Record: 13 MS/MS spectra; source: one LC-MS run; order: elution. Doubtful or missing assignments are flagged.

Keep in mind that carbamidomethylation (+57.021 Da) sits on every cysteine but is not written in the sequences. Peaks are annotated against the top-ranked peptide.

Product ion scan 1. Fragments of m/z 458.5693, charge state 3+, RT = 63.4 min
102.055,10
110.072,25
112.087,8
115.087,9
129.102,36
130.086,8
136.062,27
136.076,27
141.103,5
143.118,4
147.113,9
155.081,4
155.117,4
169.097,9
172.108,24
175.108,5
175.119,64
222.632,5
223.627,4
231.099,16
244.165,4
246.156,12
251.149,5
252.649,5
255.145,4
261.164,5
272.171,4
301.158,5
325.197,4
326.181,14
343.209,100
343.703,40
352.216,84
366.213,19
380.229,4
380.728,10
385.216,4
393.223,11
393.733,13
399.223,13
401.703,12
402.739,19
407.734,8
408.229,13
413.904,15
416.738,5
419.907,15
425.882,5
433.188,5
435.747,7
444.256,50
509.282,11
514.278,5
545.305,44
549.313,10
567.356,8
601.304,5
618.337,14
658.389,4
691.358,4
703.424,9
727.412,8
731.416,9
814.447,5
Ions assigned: Imm-R-NH3 at 112.087, Imm-Y at 136.076, int(PA-CO) at 141.103, int(PA) at 169.097, y3(2+) at 172.108, y1 at 175.119, y4(2+) at 222.632, y2 at 246.156, y3-H2O at 325.197, y3-NH3 at 326.181, y3 at 343.209, b6-H3PO4(2+) at 366.213, b7-H3PO4(2+) at 416.738, y4 at 444.256, y5 at 545.305, b4 at 549.313, b5-H3PO4 at 618.337, y6 at 658.389, y7-H3PO4 at 727.412, b6-H3PO4 at 731.416
Sequence: KRTYS(ph)LTTPAR [high]
Precursor error: -0.3 ppm
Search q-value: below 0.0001

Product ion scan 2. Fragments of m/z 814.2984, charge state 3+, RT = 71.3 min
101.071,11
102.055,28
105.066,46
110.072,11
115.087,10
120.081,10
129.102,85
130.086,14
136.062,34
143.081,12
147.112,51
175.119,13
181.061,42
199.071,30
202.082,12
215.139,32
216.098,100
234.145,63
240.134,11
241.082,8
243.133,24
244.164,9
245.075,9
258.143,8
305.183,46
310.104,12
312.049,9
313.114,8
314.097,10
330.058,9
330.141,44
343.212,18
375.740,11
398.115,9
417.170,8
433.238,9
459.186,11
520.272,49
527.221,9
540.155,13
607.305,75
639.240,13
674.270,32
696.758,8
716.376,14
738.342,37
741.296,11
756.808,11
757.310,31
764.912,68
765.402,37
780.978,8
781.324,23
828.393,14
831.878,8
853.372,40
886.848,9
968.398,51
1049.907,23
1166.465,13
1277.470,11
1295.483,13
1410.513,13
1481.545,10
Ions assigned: Imm-Q at 101.071, Imm-E at 102.055, y1-H2O at 129.102, y1-NH3 at 130.086, y1 at 147.112, b2-NH3 at 199.071, int(NS) at 202.082, b2 at 216.098, y2 at 234.145, int(DE) at 245.075, y3 at 305.183, b3-NH3 at 313.114, b3 at 330.141, b4 at 417.170, y4 at 433.238, int(NSQE) at 459.186, y5 at 520.272, b5-H2O at 527.221, y6 at 607.305, b6 at 674.270, y7 at 738.342, y14-H3PO4(2+) at 741.296, y8 at 853.372, y9 at 968.398, y11-H3PO4 at 1166.465, y13-H3PO4 at 1410.513
Sequence: SQNSQESTADES(ph)EDDMSSQASK [medium] or SQNSQES(ph)TADESEDDMSSQASK [very low] or SQNSQEST(ph)ADESEDDMSSQASK [very low]
The peaks do not settle the modification site.

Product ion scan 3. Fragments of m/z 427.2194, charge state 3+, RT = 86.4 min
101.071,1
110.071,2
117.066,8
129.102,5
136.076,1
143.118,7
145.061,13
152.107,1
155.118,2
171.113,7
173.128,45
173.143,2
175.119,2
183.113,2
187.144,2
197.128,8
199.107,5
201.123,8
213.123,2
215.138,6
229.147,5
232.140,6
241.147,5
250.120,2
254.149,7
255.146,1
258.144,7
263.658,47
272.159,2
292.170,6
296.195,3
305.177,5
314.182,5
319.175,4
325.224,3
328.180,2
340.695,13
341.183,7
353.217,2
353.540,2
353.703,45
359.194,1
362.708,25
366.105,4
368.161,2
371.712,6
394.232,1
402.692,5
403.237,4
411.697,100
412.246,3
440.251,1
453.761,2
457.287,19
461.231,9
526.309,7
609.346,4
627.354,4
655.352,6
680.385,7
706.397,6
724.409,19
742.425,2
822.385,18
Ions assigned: a2 at 117.066, int(GL-CO) at 143.118, b2 at 145.061, int(GL) at 171.113, int(TV-CO) at 173.128, y1 at 175.119, int(TV-H2O) at 183.113, int(LT-CO) at 187.144, int(VP) at 197.128, int(PT) at 199.107, int(TV) at 201.123, int(LT) at 215.138, y4(2+) at 229.147, y2 at 232.140, int(GLT-H2O) at 254.149, b3 at 258.144, y5-H3PO4(2+) at 263.658, int(GLT) at 272.159, y6-H3PO4(2+) at 314.182, b4-H2O at 341.183, b4 at 359.194, y7-H3PO4(2+) at 362.708, int(PTS(ph)) at 366.105, y7-H2O(2+) at 402.692, y7(2+) at 411.697, y8-H3PO4(2+) at 412.246, b5-H2O at 440.251, y4 at 457.287, y8(2+) at 461.231, y5-H3PO4 at 526.309, y6-H3PO4 at 627.354, y7-H3PO4 at 724.409, y7 at 822.385
Sequence: SGLTVPTS(ph)PKGR [high]
Precursor error: +2.4 ppm
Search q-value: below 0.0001

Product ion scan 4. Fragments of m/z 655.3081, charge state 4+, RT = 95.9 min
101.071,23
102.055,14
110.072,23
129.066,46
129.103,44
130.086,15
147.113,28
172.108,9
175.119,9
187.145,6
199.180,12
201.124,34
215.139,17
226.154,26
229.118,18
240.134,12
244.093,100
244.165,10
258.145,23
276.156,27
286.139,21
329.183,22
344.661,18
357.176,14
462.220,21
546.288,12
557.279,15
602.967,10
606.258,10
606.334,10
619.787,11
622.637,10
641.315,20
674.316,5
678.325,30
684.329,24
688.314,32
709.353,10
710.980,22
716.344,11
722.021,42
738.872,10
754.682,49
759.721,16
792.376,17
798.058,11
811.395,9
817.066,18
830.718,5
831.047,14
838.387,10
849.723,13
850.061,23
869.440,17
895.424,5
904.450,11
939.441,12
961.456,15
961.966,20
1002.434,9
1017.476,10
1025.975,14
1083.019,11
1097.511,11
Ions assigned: a2 at 101.071, Imm-E at 102.055, b2 at 129.066, y1-H2O at 129.103, y1-NH3 at 130.086, y1 at 147.113, int(DL-CO) at 201.124, int(PK) at 226.154, int(DL) at 229.118, b3 at 244.093, y2-H2O at 258.145, y2 at 276.156, int(GDL) at 286.139, a4 at 329.183, y6(2+) at 344.661, b4 at 357.176, y4 at 462.220, y6 at 688.314, y19(3+) at 754.682, y20(3+) at 792.376, y21(3+) at 830.718, y21(3+) 13C at 831.047, y22(3+) at 849.723, y22(3+) 13C at 850.061, y15(2+) at 869.440, y9 at 1002.434
Sequence: AGDLLEDS(ph)PKRPKEAENPEGEEK [high]
Precursor error: +4.7 ppm
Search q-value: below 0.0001

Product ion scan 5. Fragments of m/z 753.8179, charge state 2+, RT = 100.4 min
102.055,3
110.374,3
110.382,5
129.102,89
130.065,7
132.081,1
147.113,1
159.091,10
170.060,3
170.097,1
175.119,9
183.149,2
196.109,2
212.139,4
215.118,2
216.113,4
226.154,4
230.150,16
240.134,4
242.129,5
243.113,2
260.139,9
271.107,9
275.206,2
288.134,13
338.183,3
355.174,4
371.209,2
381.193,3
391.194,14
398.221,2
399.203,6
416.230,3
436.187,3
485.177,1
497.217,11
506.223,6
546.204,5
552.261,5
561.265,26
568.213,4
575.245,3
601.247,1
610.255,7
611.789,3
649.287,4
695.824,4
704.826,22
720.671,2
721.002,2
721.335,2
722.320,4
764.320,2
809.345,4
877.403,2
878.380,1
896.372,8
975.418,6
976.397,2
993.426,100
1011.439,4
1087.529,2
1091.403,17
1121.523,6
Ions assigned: Imm-E at 102.055, Imm-W at 159.091, y1 at 175.119, int(TK-H2O) at 212.139, int(KP) at 226.154, int(TK) at 230.150, a2 at 260.139, b2 at 288.134, y3 at 391.194, b3-H2O at 398.221, b3-NH3 at 399.203, b3 at 416.230, y9-H3PO4(2+) at 497.217, y4 at 506.223, y9(2+) at 546.204, y10-H3PO4(2+) at 561.265, y5-H3PO4 at 575.245, y10-H2O(2+) at 601.247, y10(2+) at 610.255, y11-H3PO4(2+) at 611.789, prec-H3PO4(2+) at 704.826, y7-H3PO4 at 809.345, y8-H3PO4 at 896.372, y9-H3PO4 at 993.426, y9 at 1091.403, y10-H3PO4 at 1121.523
Sequence: WTKPSSFS(ph)DSER [fairly high]
Precursor error: +1.6 ppm

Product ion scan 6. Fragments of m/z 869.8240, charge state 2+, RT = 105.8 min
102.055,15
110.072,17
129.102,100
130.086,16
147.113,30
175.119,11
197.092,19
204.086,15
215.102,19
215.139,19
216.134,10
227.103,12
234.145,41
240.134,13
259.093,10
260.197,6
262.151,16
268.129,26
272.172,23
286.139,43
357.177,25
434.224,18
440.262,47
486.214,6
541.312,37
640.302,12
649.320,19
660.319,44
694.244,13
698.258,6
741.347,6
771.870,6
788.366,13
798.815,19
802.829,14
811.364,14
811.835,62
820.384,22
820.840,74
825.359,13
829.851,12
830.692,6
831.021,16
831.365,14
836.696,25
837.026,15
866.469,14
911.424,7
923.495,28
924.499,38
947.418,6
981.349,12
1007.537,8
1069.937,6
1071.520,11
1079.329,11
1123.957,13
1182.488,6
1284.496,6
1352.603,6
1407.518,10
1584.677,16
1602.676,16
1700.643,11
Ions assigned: Imm-E at 102.055, y1-H2O at 129.102, y1-NH3 at 130.086, y1 at 147.113, y2-H2O at 216.134, y2 at 234.145, y4 at 434.224, y6 at 660.319, b7-H3PO4 at 694.244, prec-H3PO4(2+) at 820.840, b10-H3PO4 at 981.349, b10 at 1079.329, b14-H3PO4 at 1407.518
Sequence: AT(ph)AAETS(ph)ASEPEAESK [very low] or ATAAET(ph)S(ph)ASEPEAESK [very low] or AT(ph)AAET(ph)SASEPEAESK [very low]
The peaks do not settle the modification site.

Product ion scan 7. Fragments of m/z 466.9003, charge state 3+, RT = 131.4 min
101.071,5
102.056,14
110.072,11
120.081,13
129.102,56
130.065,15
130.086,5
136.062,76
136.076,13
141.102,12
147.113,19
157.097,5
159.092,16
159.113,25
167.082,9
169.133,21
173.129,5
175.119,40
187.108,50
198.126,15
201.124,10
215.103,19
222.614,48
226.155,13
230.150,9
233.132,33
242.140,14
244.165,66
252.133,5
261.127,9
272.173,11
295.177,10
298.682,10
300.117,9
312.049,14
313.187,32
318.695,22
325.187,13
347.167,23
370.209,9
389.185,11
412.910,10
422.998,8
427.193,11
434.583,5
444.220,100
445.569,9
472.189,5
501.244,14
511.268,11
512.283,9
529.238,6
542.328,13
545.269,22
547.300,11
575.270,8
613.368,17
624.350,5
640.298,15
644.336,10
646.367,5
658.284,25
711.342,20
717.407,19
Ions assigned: Imm-Q at 101.071, y1-H2O at 129.102, y1-NH3 at 130.086, y1 at 147.113, y3-H3PO4(2+) at 157.097, Imm-W at 159.092, y2-H2O at 226.155, a2 at 233.132, y2 at 244.165, b2 at 261.127, y3-H3PO4 at 313.187, b3-CH4SO at 325.187, y6-H2O(2+) at 347.167, b3 at 389.185, prec-CH4SO(3+) at 445.569, b4-CH4SO at 511.268, y5-H3PO4 at 542.328, b4 at 575.270, y6-H3PO4 at 613.368, b5-CH4SO at 624.350, y6 at 711.342
Sequence: M(ox)LQWLATKS(ph)PK [fairly high]
Precursor error: +0.9 ppm

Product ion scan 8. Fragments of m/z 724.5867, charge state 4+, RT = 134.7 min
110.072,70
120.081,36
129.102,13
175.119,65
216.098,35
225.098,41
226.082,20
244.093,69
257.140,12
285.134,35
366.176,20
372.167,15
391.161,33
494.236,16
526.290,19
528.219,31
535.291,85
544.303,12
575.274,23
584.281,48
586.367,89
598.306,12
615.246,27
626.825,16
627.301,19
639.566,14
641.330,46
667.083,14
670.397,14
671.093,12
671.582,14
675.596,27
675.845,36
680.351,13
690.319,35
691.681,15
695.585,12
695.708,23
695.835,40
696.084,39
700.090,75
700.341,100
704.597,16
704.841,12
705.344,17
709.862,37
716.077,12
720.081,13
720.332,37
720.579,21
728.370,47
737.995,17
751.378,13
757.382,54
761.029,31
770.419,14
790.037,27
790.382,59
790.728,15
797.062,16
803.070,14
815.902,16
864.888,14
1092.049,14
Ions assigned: Imm-H at 110.072, Imm-F at 120.081, y1 at 175.119, a2 at 216.098, int(HS) at 225.098, b2-H2O at 226.082, b2 at 244.093, int(FH-CO) at 257.140, int(FH) at 285.134, int(FHS) at 372.167, b3 at 391.161, b4 at 528.219, y9-H3PO4(2+) at 535.291, y9-H2O(2+) at 575.274, y9(2+) at 584.281, y5 at 586.367, b5 at 615.246, b11(2+) at 626.825, y11-H3PO4(2+) at 641.330, y11(2+) at 690.319, prec-H3PO4(4+) at 700.090, prec-H3PO4(4+) 13C at 700.341, b13-H3PO4(2+) at 709.862, prec-H2O(4+) at 720.081, prec-NH3(4+) at 720.332, prec-NH3(4+) 13C at 720.579, y19(3+) at 761.029, y20(3+) at 790.037, b15-H3PO4(2+) at 815.902, b15(2+) at 864.888, y19-H3PO4(2+) at 1092.049
Sequence: NEFHSPIGLTRPS(ph)PDERES(ph)PSVKR [fairly high]
Precursor error: +2.2 ppm
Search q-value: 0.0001

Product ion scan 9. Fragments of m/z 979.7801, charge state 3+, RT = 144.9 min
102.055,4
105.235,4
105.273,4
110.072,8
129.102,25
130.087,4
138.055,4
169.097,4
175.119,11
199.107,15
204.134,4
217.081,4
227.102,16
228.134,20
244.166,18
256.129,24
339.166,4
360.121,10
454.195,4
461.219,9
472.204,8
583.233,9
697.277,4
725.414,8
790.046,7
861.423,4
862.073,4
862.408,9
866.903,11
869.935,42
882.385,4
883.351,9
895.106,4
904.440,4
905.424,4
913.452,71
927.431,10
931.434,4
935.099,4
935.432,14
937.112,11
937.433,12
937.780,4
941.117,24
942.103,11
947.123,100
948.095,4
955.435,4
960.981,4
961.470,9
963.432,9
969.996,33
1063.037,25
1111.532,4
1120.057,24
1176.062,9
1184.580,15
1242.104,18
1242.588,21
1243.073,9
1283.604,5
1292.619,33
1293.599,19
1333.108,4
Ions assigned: Imm-E at 102.055, y1-H2O at 129.102, y1-NH3 at 130.087, int(PA) at 169.097, int(PT) at 199.107, y2 at 204.134, int(TD) at 217.081, b3-H3PO4 at 256.129, y4 at 461.219, b5-H3PO4 at 472.204, y17-NH3(2+) at 861.423, y17(2+) at 869.935, y25(3+) at 895.106, y18-H2O(2+) at 904.440, y18(2+) at 913.452, prec-H3PO4(3+) at 947.123, y19(2+) at 969.996, y20(2+) at 1063.037, y21(2+) at 1120.057, y22-NH3(2+) at 1176.062, y22(2+) at 1184.580, y23(2+) at 1242.104, y24-H2O(2+) at 1283.604, y24(2+) at 1292.619
Sequence: S(ph)SVTDENWLSPRPASGPSSRPTSPCGK [low] or SS(ph)VTDENWLSPRPASGPSSRPTSPCGK [low] or SSVT(ph)DENWLSPRPASGPSSRPTSPCGK [very low]
The peaks do not settle the modification site.

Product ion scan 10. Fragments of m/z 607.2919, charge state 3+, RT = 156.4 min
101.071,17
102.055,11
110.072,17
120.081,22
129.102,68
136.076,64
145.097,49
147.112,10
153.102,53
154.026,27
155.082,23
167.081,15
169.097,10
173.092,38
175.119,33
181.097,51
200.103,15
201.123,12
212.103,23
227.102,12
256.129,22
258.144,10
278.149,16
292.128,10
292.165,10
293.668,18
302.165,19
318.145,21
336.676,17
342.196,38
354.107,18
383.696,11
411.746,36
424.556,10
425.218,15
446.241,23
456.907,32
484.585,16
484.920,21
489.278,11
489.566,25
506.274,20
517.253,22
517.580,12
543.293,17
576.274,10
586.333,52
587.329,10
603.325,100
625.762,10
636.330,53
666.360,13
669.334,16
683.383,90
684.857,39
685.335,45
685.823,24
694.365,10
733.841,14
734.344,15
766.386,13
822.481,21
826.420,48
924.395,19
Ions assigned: Imm-Q at 101.071, Imm-H at 110.072, Imm-F at 120.081, Imm-Y at 136.076, b2-H3PO4 at 167.081, y1 at 175.119, y5(2+) at 293.668, y6(2+) at 342.196, y4 at 489.278, y5 at 586.333, y11(2+) at 666.360, y6 at 683.383
Sequence: S(ph)PHSPFYQLPPSVQR [low] or SPHS(ph)PFYQLPPSVQR [very low] or SPHSPFY(ph)QLPPSVQR [very low]
The peaks do not settle the modification site.

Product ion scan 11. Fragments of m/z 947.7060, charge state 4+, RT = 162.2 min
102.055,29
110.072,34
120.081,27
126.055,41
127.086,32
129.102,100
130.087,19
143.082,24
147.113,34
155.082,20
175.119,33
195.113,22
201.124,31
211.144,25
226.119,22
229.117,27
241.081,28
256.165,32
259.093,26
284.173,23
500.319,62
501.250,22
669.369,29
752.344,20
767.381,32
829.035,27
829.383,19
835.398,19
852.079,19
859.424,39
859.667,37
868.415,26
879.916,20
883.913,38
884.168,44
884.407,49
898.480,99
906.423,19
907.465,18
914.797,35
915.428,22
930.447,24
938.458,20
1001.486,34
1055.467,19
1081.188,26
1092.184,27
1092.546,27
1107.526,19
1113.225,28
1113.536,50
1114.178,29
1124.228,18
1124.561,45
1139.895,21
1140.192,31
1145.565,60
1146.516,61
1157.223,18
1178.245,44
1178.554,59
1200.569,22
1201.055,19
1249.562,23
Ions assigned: Imm-E at 102.055, Imm-H at 110.072, Imm-F at 120.081, y1-H2O at 129.102, y1-NH3 at 130.087, b2 at 143.082, y1 at 147.113, b3 at 256.165, y2 at 284.173, y10(2+) at 501.250, y7 at 669.369, y32(4+) at 883.913, y32(4+) 13C at 884.168, y9 at 930.447, y10 at 1001.486
Sequence: AAIPPPVYEEQDRPRS(ph)PTGPSNSFLANM(ox)GGTVAHK [very low] or AAIPPPVY(ph)EEQDRPRSPTGPSNSFLANM(ox)GGTVAHK [very low] or AAIPPPVYEEQDRPRSPTGPS(ph)NSFLANM(ox)GGTVAHK [very low] or AAIPPPVYEEQDRPRSPT(ph)GPSNSFLANM(ox)GGTVAHK [very low]
The peaks do not settle the modification site.

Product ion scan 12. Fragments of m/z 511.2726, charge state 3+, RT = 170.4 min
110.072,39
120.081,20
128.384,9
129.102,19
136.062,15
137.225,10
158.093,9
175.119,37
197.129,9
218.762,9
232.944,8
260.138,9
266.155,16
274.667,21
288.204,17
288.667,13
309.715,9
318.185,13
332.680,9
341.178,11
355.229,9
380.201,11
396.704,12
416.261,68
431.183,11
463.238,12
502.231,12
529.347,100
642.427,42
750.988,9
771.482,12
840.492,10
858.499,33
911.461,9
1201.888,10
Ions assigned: Imm-H at 110.072, y1-NH3 at 158.093, y1 at 175.119, y2 at 288.204, b5-H3PO4(2+) at 288.667, b3 at 380.201, b7-H3PO4(2+) at 396.704, y3 at 416.261, b4-H3PO4 at 463.238, b8(2+) at 502.231, y4 at 529.347, y5 at 642.427, y6 at 771.482, y7-H2O at 840.492, y7 at 858.499
Sequence: KNHT(ph)LSELLQLR [high]
Precursor error: +2.6 ppm
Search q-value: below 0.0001

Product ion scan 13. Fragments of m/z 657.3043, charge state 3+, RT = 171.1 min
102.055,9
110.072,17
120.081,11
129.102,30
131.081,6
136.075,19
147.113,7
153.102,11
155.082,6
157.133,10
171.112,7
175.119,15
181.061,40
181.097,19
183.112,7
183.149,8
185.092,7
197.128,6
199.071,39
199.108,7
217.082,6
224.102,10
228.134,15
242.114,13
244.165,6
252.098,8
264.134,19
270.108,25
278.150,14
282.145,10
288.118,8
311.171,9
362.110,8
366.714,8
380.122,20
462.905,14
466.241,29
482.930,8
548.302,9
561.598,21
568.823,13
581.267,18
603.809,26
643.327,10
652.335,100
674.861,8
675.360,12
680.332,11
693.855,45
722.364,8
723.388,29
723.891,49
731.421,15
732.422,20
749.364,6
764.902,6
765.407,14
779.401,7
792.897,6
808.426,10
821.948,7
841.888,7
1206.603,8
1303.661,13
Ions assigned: a1 at 102.055, Imm-F at 120.081, y1 at 175.119, b2-H2O at 199.071, b2 at 217.082, int(PPS-H2O) at 264.134, b3-H2O at 270.108, int(PPS) at 282.145, b3 at 288.118, int(PTT(ph)-H2O) at 362.110, int(PTT(ph)) at 380.122, y4 at 466.241, y15(3+) at 561.598, y5 at 581.267, y11(2+) at 603.809, y12-H2O(2+) at 643.327, y12(2+) at 652.335, y6 at 680.332, y13-H3PO4(2+) at 693.855, y15-H3PO4(2+) at 792.897, y7 at 808.426, y15(2+) at 841.888, y11 at 1206.603, y12 at 1303.661
Sequence: (ac)-SSAPTT(ph)PPSVDKVDGFSR [high]
Precursor error: +4.1 ppm

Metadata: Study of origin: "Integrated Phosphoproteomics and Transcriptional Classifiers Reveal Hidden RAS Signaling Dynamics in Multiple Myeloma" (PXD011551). The analysed material came from Homo sapiens. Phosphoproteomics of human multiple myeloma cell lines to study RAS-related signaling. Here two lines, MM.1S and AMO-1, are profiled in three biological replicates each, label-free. Proteolytic enzyme: trypsin. Instrument: Q Exactive Plus; fragmentation: HCD.